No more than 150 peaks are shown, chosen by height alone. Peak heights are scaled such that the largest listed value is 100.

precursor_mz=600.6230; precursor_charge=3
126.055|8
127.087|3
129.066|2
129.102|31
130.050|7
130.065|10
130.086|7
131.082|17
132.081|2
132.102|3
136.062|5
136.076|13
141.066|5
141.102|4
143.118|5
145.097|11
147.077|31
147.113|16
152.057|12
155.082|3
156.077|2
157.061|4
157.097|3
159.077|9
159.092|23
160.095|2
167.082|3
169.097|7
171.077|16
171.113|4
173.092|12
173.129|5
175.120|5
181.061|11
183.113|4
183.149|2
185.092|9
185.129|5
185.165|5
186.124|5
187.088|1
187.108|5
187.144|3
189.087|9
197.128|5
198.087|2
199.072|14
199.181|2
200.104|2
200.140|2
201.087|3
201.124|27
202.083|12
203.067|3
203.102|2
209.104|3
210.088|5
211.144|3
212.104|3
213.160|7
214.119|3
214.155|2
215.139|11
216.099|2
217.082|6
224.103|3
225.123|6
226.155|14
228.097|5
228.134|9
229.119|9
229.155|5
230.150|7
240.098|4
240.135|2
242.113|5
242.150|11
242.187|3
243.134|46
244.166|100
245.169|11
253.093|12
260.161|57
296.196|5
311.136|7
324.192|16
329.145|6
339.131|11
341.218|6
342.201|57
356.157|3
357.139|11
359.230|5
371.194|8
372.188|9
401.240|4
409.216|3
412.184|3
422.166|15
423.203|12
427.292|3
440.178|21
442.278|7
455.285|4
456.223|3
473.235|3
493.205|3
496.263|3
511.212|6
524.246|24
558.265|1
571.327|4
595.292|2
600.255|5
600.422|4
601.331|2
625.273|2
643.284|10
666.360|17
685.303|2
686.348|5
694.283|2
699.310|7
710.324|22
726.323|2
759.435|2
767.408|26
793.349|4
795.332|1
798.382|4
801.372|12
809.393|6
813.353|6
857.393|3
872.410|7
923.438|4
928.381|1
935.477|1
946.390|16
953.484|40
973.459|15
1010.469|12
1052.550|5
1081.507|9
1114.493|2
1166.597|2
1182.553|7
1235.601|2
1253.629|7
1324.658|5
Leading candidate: ESGTTASNVWTGLHDPK
How sure: 99%
Modifications: none | Elemental formula: C77H118N22O28 | Explained intensity: 27% | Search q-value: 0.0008 | Neutral mass: 1798.847 Da | Stretches of unproven order: E1-S2, G3-T5, G12-D15
Peak labels: y1-H2O (129.102), y1-NH3 (130.086), y1 (147.113), immonium W (159.092), immonium W isotope (160.095), a2 (189.087), b2-H2O (199.072), b2 (217.082), y2-H2O (226.155), y2 (244.166), y2 isotope (245.169), b4-H2O (357.139), internal-ASNV (372.188), internal-TGLH (409.216), y6 (666.360), y7 (767.408), y8-H2O (935.477), y8 (953.484), y9 (1052.550), y10 (1166.597), y11 (1253.629), y12 (1324.658)

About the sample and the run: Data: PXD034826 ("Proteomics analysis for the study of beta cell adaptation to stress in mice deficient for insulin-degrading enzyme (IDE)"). This one is from Mus musculus. Conditions of this sample: strain: NOD; material: pancreatic islets. Proteins were subjected to digestion with trypsin. Acquisition instrument: timsTOF. Fragment peaks have been charge-reduced to 1+ wherever their charge could be determined.